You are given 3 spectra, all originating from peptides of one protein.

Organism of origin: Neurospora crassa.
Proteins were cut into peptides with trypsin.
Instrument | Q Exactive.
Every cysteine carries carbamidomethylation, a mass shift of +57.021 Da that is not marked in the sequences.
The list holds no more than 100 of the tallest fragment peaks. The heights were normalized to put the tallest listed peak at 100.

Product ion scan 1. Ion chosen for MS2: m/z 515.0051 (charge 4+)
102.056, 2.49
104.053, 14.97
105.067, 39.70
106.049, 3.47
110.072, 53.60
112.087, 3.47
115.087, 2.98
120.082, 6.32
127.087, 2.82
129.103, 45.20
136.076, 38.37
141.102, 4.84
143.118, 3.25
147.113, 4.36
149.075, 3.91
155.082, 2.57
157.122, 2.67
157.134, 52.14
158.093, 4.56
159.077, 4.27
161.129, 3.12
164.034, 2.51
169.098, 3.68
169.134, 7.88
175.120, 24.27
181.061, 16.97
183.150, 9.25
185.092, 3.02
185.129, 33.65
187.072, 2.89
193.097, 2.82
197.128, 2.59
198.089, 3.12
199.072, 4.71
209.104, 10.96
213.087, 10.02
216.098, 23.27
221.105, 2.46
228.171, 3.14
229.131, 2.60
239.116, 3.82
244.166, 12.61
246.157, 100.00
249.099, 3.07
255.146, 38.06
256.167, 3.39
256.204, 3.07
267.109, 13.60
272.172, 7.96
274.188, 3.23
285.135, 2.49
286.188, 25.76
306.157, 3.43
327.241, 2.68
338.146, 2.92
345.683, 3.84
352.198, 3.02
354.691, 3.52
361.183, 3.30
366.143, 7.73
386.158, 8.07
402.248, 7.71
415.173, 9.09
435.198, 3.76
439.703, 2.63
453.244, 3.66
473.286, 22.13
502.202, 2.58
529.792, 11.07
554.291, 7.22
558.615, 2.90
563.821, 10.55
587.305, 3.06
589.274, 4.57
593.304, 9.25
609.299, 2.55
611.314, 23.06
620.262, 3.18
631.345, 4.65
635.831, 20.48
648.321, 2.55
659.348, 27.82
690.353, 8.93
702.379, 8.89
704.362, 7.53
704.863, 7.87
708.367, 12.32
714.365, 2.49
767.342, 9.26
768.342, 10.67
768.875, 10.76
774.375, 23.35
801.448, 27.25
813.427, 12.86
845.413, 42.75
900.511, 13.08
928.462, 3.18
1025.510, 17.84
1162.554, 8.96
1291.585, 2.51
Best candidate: SQPAHEHPDVLTRPMDAR 99%
Annotation: y2 = 246.16; immonium H = 110.07; y1 = 175.12; b2 = 216.10; y11²⁺ = 635.83; immonium M = 104.05; y9²⁺ = 529.79; y13²⁺ = 768.88; y12²⁺ 13C = 704.86; y12²⁺ = 704.36; b2-NH3 = 199.07; y5 = 589.27; y1-NH3 = 158.09; internal PAHE = 435.20; immonium R-NH3 = 112.09; internal PAH = 306.16; y3 = 361.18; b2-H2O = 198.09; y10²⁺ = 587.31; internal AHE = 338.15; y14³⁺ = 558.62; y2-NH3 = 229.13; immonium E = 102.06

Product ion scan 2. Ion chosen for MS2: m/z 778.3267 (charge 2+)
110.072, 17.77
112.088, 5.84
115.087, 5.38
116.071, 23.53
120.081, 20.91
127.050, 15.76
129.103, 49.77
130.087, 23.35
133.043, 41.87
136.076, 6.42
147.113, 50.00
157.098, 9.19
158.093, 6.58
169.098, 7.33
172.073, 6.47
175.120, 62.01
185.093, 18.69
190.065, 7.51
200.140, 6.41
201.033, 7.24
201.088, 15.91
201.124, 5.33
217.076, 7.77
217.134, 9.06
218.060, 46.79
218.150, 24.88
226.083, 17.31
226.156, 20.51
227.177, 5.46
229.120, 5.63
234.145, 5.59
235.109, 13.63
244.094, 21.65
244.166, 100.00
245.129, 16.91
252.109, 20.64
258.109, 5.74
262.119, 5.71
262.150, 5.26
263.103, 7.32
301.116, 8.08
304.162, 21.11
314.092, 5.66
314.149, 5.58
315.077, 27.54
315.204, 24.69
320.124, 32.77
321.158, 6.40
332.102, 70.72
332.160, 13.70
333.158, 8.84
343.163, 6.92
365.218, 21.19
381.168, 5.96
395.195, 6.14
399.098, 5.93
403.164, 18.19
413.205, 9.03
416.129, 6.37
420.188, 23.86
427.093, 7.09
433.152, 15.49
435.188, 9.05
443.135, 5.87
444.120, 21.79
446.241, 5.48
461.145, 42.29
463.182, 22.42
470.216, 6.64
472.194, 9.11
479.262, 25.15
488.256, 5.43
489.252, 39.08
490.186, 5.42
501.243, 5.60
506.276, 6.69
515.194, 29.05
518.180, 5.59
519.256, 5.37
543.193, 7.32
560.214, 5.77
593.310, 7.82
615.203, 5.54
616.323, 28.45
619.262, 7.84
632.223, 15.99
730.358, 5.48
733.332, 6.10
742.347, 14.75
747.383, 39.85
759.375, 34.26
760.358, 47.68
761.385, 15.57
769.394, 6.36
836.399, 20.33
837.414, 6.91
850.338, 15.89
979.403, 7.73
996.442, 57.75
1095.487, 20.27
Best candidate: CGNEVCGYHNFAK 99%
Annotation: b3 = 332.10; y8 = 996.44; y1 = 147.11; y1-H2O = 129.10; b2 = 218.06; b4 = 461.15; a1 = 133.04; y5 = 616.32; b3-NH3 = 315.08; y4 = 479.26; y2 = 218.15; y1-NH3 = 130.09; b4-NH3 = 444.12; y3 = 365.22; immonium F = 120.08; y7 = 836.40; immonium H = 110.07; a4 = 433.15; internal GYHN = 472.19; internal NFA = 333.16; internal GNE = 301.12; y8-NH3 = 979.40; a2 = 190.07; b5-NH3 = 543.19; internal NEV = 343.16; internal HNFA = 470.22; immonium Y = 136.08; y2-H2O = 200.14; b4-H2O = 443.14; b5 = 560.21; b3-H2O = 314.09; internal CGYH = 518.18; y2-NH3 = 201.12

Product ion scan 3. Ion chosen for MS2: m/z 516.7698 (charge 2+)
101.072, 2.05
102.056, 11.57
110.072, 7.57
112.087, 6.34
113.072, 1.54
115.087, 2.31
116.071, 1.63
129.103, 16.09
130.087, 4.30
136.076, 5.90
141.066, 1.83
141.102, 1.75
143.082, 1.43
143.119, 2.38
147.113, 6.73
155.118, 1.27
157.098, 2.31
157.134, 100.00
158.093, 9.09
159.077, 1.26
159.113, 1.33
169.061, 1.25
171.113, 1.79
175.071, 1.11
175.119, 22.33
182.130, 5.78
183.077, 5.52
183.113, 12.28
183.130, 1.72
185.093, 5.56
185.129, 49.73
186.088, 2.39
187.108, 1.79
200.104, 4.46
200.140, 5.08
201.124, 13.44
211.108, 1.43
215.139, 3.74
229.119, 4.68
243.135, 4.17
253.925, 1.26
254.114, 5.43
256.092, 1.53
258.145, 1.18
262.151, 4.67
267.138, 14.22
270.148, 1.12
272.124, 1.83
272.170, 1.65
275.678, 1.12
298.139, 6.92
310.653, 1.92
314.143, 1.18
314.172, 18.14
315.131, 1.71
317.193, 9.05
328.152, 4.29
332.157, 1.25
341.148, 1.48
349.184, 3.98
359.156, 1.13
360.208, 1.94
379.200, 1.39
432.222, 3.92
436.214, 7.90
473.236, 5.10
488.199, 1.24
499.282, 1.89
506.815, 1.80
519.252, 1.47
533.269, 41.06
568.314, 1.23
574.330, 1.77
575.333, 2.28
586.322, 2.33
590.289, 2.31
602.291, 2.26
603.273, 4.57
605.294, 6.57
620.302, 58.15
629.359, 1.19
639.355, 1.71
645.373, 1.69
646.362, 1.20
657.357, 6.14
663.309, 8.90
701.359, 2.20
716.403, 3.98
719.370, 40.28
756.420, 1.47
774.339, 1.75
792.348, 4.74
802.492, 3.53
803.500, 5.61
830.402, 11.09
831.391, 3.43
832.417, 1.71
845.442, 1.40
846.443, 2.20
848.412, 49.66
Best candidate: AIEVSPSSSR 99%
Annotation: a2 = 157.13; y6 = 620.30; b2 = 185.13; y8 = 848.41; y5 = 533.27; y7 = 719.37; y1 = 175.12; b3 = 314.17; y5²⁺ = 267.14; internal EV-CO = 201.12; immonium E = 102.06; y8-H2O = 830.40; y1-NH3 = 158.09; y4 = 436.21; immonium R-NH3 = 112.09; internal SP = 185.09; internal SPS-H2O = 254.11; internal EV = 229.12; y2 = 262.15; y6-NH3 = 603.27; internal IE = 243.14; y3 = 349.18; internal IE-CO = 215.14; y8-NH3 = 831.39; internal SP-CO = 157.10; y6-H2O = 602.29; y7-H2O = 701.36; y6²⁺ = 310.65; internal SPS = 272.12; internal VS = 187.11; internal EV-H2O = 211.11; internal VS-CO = 159.11; y3-NH3 = 332.16; internal SPSS = 359.16; internal SS = 175.07

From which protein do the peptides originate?
RNA binding protein (NCU06684, V5ILH6).

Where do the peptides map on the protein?
SQPAHEHPDVLTRPMDAR (224-241), AIEVSPSSSR (323-332), CGNEVCGYHNFAK (433-445).

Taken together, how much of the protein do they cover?
A total of 41 of 613 residues (7%).